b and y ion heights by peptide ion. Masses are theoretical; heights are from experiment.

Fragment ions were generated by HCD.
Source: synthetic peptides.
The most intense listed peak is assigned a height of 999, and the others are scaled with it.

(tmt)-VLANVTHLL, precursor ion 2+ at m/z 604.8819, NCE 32
245.186 50 (y2)
329.239 50 (b1)
382.245 200 (y3)
442.323 40 (b2)
482.793 999 (b7²⁺)
483.293 460 (y4)
513.360 40 (b3)
539.335 410 (b8²⁺)
627.403 190 (b4)
726.471 200 (b5)
827.519 599 (b6)
964.578 20 (b7)

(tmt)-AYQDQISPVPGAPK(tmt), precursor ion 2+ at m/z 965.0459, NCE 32
301.207 110 (b1)
376.276 80 (y1)
464.271 100 (b2)
473.328 769 (y2)
544.366 70 (y3)
592.329 90 (b3)
601.387 40 (y4)
698.440 999 (y5)
707.356 400 (b4)
797.508 30 (y6)
835.415 330 (b5)
894.561 180 (y7)
948.499 280 (b6)
981.593 170 (y8)
1035.531 270 (b7)
1094.677 30 (y9)
1132.584 30 (b8)
1222.736 40 (y10)
1231.652 280 (b9)
1337.763 20 (y11)
1385.726 30 (b11)
1456.763 90 (b12)
1465.821 10 (y12)

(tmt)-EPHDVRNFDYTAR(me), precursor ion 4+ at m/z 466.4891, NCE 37
189.135 290 (y1)
260.172 180 (y2)
297.166 140 (b3²⁺)
321.845 20 (b6³⁺)
354.679 200 (b4²⁺)
359.213 999 (b1)
359.859 30 (b7³⁺)
361.219 370 (y3)
404.214 20 (b5²⁺)
447.225 160 (b9³⁺)
456.266 410 (b2)
469.897 180 (y11³⁺)
482.264 40 (b6²⁺)
502.248 70 (y12³⁺)
524.283 440 (y4)
528.765 70 (y8²⁺)
539.286 70 (b7²⁺)
578.299 659 (y9²⁺)
593.324 30 (b3)
612.820 80 (b8²⁺)
635.812 529 (y10²⁺)
639.310 120 (y5)
670.333 230 (b9²⁺)
704.342 160 (y11²⁺)
708.351 100 (b4)
752.868 30 (y12²⁺)
786.378 40 (y6)
900.421 60 (y7)

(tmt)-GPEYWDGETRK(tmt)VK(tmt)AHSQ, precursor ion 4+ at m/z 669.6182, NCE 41
147.076 350 (y1)
234.108 190 (y2)
287.192 480 (b1)
371.167 180 (y3)
442.204 110 (y4)
471.301 50 (y8³⁺)
504.984 450 (y9³⁺)
513.287 999 (b3)
567.005 939 (y11³⁺)
605.348 50 (y12³⁺)
628.398 70 (y7²⁺)
667.374 60 (y13³⁺)
676.350 619 (b4)
706.449 60 (y8²⁺)
721.729 60 (y14³⁺)
797.094 140 (y16³⁺)
799.462 70 (y5)
850.004 210 (y11²⁺)
862.430 100 (b5)
898.531 100 (y6)
907.518 140 (y12²⁺)
977.457 619 (b6)
1000.558 80 (y13²⁺)
1034.478 60 (b7)
1082.089 90 (y14²⁺)
1146.610 70 (y15²⁺)
1163.521 90 (b8)

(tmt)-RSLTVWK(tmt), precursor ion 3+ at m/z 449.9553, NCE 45
193.639 350 (b1²⁺)
237.155 230 (b2²⁺)
293.697 60 (b3²⁺)
331.215 20 (y3²⁺)
344.221 50 (b4²⁺)
376.276 999 (y1)
386.271 170 (b1)
393.755 30 (b5²⁺)
473.303 120 (b2)
486.795 20 (b6²⁺)
562.355 789 (y2)
586.387 80 (b3)
661.423 120 (y3)
687.435 210 (b4)
762.471 50 (y4)
786.503 70 (b5)
962.587 20 (y6)
972.583 20 (b6)

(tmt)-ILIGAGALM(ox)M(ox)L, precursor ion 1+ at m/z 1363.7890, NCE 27
279.137 40 (y2)
343.254 200 (b1)
426.173 140 (y3)
456.338 410 (b2)
539.257 80 (y4)
569.422 999 (b3)
610.294 20 (y5)
626.444 320 (b4)
667.315 60 (y6)
697.481 679 (b5)
738.352 80 (y7)
754.502 310 (b6)
795.374 310 (y8)
825.540 769 (b7)
908.458 160 (y9)
938.624 969 (b8)
1021.542 100 (y10)
1085.659 420 (b9)
1232.694 180 (b10)

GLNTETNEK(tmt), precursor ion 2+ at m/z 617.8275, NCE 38
171.113 150 (b2)
285.156 130 (b3)
376.276 639 (y1)
386.203 70 (b4)
505.318 370 (y2)
619.361 579 (y3)
720.409 999 (y4)
849.452 430 (y5)
950.499 230 (y6)

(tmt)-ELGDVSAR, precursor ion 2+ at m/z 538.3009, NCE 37
175.119 529 (y1)
246.156 40 (y2)
333.188 40 (y3)
359.213 270 (b1)
432.257 789 (y4)
472.297 100 (b2)
547.283 20 (y5)
604.305 110 (y6)
644.345 999 (b4)
717.389 250 (y7)
743.414 230 (b5)
830.446 250 (b6)
901.483 120 (b7)

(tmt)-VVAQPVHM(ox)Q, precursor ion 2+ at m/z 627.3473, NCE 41
147.076 20 (y1)
294.112 50 (y2)
329.239 180 (b1)
428.307 230 (b2)
431.171 40 (y3)
480.795 50 (b7²⁺)
499.344 350 (b3)
627.403 999 (b4)
724.456 90 (b5)
823.524 340 (b6)

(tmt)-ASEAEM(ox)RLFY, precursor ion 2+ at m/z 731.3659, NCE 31
182.081 32 (y1)
301.207 222 (b1)
329.150 148 (y2)
388.239 79 (b2)
510.753 164 (b7²⁺)
517.282 280 (b3)
567.295 79 (b8²⁺)
588.319 243 (b4)
598.335 79 (y4)
640.829 159 (b9²⁺)
717.362 999 (b5)
745.370 159 (y5)
945.450 74 (y7)
1161.525 69 (y9)

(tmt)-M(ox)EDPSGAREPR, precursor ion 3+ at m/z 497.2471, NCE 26
272.172 260 (y2)
435.233 999 (y8²⁺)
492.746 10 (y9²⁺)
557.268 220 (y10²⁺)
609.785 230 (b9²⁺)
621.275 330 (b3)

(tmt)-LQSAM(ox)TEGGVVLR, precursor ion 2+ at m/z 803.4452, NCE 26
175.119 779 (y1)
288.203 110 (y2)
343.254 999 (b1)
387.271 80 (y3)
471.313 659 (b2)
543.361 50 (y5)
558.345 270 (b3)
600.383 799 (y6)
629.382 260 (b4)
632.322 50 (y12²⁺)
729.425 390 (y7)
776.417 140 (b5)
830.473 220 (y8)
877.465 80 (b6)
977.508 90 (y9)
1006.508 420 (b7)
1063.529 60 (b8)
1120.551 150 (b9)
1135.578 330 (y11)
1219.619 160 (b10)
1263.636 430 (y12)
1431.771 270 (b12)

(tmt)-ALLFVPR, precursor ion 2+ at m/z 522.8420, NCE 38
175.119 270 (y1)
272.172 290 (y2)
301.207 280 (b1)
371.240 50 (y3)
414.291 330 (b2)
518.309 120 (y4)
527.375 739 (b3)
631.393 120 (y5)
674.444 999 (b4)
744.477 230 (y6)
773.512 400 (b5)